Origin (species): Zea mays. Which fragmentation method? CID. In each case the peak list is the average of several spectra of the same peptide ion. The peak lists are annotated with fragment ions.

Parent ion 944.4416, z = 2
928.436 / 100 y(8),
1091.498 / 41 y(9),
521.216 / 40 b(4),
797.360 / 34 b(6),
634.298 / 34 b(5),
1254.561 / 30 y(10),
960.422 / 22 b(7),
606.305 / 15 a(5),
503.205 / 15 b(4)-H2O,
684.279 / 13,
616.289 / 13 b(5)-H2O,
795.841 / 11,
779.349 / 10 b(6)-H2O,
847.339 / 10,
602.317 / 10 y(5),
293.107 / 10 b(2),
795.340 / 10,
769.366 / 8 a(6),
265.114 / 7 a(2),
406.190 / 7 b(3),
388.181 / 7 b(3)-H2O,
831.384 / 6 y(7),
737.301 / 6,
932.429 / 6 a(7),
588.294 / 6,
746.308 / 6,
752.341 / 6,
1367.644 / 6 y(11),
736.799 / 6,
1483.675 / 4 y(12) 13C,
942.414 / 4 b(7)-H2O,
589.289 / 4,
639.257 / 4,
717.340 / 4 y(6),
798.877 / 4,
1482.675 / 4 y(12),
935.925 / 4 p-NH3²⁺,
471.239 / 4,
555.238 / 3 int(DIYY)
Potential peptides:
1. EYLDIYYPNDGELQR (confident)
Modifications: none; Molecular formula: C85H122N20O29; Monoisotopic mass: 1886.8687 Da